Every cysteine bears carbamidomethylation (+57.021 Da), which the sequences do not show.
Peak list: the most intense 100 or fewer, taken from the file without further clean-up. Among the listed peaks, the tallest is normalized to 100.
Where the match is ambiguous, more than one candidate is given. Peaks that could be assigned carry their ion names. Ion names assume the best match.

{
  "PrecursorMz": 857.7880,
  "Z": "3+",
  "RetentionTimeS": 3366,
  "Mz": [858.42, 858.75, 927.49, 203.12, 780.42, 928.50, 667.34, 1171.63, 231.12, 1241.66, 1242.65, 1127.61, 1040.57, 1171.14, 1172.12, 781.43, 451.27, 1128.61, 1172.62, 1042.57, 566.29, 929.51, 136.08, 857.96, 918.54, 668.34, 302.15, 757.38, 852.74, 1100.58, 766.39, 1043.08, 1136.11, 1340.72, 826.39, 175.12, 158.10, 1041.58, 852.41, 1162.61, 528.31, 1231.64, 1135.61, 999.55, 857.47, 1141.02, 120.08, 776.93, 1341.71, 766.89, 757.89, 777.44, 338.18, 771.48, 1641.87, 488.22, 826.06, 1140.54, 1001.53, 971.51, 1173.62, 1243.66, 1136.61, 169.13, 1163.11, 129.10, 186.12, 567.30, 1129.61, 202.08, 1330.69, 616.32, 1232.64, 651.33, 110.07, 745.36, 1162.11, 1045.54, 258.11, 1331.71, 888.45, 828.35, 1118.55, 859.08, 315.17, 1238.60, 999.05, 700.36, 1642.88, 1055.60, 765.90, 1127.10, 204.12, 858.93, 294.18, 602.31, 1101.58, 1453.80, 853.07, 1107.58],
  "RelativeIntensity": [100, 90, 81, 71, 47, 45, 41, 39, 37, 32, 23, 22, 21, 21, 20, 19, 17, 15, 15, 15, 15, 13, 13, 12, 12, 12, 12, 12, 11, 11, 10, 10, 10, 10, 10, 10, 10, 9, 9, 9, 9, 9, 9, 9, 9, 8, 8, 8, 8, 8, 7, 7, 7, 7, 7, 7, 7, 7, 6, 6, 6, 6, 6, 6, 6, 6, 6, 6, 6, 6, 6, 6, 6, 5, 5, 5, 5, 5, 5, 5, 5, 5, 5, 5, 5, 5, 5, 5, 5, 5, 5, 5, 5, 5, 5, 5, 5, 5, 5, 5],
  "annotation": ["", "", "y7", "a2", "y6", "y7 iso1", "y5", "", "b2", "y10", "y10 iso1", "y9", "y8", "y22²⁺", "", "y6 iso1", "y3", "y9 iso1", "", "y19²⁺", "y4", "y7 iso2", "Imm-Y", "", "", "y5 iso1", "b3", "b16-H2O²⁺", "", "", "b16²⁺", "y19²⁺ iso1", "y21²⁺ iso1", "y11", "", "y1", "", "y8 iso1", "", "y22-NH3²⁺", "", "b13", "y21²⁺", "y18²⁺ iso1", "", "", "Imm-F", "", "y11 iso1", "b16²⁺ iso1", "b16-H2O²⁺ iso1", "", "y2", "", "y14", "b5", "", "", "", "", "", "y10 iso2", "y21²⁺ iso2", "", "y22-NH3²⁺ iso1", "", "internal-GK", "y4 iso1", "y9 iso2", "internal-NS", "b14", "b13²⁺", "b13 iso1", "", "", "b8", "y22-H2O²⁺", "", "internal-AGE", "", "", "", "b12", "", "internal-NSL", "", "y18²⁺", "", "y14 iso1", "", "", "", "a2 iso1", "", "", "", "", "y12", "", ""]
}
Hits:
- MVAGESGLGKSTLVNSLFLTDLYR | 0.99
PTMs: none
Molecular formula: C114H187N29O36S
Mass error: +0.3 ppm
Backbone bonds with an ion: 18 of 23
Measured neutral mass: 2570.342 Da
Stretches of unproven order: M1-V2, G4-E5, G7-L8, G9-K10, S11-T12

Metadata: The sample: run type: standard. Peptide fragmentation: HCD. These are synthetic peptides, not a digest.